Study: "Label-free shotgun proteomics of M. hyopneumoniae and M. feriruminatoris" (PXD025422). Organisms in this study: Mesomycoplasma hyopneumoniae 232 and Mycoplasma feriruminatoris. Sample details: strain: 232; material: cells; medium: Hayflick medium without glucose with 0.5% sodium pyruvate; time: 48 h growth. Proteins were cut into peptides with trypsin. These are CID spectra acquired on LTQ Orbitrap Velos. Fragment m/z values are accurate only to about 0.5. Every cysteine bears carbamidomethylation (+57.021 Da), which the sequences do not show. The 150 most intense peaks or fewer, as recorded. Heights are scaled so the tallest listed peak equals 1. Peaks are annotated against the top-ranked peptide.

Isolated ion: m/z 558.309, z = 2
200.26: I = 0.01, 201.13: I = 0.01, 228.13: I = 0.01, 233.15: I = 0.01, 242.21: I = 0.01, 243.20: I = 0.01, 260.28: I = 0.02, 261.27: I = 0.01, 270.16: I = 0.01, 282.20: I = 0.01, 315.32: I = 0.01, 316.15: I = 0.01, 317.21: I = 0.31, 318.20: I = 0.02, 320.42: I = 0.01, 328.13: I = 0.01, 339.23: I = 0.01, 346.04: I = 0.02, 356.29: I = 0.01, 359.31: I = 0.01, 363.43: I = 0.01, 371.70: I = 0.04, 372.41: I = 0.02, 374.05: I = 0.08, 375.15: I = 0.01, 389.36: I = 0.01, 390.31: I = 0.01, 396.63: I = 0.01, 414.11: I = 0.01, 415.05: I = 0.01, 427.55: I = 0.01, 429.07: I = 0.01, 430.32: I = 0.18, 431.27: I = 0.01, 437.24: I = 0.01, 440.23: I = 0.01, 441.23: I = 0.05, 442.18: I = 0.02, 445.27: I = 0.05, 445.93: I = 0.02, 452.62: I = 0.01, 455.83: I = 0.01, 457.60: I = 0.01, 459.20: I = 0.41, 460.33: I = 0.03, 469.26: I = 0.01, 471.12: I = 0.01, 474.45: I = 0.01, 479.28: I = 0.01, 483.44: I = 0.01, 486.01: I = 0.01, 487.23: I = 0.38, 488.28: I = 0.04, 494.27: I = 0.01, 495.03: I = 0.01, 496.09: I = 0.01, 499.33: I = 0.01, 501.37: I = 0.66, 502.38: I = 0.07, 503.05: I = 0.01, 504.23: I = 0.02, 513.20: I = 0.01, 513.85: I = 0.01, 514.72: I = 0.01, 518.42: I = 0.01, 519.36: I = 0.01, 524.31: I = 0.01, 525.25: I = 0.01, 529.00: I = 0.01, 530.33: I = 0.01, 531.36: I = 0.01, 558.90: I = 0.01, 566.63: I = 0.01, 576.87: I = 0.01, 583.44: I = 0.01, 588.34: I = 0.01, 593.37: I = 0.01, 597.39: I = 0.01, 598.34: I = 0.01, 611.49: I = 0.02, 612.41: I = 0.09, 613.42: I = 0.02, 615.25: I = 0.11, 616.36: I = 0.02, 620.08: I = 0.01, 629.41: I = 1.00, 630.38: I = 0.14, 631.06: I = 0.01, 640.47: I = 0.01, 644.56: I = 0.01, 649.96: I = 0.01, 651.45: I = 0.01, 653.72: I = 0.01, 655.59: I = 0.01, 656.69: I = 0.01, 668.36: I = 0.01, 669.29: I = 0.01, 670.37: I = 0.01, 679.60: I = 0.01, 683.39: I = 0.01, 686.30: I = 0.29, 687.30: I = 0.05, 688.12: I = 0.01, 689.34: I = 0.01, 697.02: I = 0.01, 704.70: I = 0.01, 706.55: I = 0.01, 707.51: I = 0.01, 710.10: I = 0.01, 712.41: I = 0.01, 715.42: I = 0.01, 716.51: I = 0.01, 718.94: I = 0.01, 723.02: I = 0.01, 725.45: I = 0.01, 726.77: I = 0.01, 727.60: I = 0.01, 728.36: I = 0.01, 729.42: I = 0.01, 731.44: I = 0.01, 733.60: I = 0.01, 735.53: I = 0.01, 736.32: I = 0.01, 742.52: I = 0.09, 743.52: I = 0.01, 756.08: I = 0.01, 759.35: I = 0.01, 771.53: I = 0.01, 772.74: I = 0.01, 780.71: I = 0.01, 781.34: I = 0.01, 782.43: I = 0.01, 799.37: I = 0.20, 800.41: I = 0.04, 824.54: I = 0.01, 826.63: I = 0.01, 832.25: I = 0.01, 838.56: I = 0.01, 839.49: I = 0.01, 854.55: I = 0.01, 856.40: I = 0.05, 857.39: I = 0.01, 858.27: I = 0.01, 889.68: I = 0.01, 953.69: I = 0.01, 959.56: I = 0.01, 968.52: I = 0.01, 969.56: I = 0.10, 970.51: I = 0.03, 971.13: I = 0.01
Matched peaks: y3+ (317.21), y7++ (371.70), b3+ (374.05), b3+ isotope (375.15), y4+ (430.32), y4+ isotope (431.27), y8++ (445.27), a4+ (459.20), b4+ (487.23), b4+ isotope (488.28), y5+ (501.37), y5+ isotope (502.38), y6-NH3+ (612.41), y6-NH3+ isotope (613.42), b5+ (615.25), b5+ isotope (616.36), y6+ (629.41), y6+ isotope (630.38), b6+ (686.30), b6+ isotope (687.30), y7+ (742.52), y7+ isotope (743.52), b7+ (799.37), b7+ isotope (800.41), b8+ (856.40), b8+ isotope (857.39), b9+ (969.56), b9+ isotope (970.51)
Likeliest peptide: [Gln->pyro-Glu]-QDFIQALGLK 99%
PTMs: cyclisation to pyroglutamate on the N-terminus
Intensity explained: 88%
Bonds covered: 8 of 9
From protein: Uncharacterized protein (mhp493, Q600G2)
Position in protein: 1473-1482
Species: Mesomycoplasma hyopneumoniae
Measured neutral mass: 1114.603 Da
Residues the ladder does not order: Q1-D2